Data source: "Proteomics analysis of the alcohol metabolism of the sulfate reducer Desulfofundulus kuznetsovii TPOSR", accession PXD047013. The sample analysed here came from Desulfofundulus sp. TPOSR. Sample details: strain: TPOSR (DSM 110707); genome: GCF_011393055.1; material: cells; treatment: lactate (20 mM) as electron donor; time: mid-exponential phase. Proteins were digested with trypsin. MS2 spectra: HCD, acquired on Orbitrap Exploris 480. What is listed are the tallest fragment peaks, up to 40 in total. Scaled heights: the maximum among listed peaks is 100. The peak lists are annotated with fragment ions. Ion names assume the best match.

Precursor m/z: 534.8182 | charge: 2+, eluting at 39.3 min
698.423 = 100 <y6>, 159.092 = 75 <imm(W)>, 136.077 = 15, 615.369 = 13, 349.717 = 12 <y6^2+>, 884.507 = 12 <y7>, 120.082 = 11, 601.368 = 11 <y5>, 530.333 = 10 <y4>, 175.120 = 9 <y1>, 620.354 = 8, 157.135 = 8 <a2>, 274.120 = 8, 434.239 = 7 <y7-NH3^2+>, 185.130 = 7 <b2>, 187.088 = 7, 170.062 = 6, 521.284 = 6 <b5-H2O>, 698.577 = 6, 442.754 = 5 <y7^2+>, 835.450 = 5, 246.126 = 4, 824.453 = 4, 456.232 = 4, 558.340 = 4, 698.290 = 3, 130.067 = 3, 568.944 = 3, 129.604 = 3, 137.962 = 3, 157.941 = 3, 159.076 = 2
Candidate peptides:
1) ALWPALLER, 0.99
Modifications: none; Error: +8.5 ppm; Share of listed intensity explained: 69%; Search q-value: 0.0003; Order taken from the database: A1-L2, L6-E8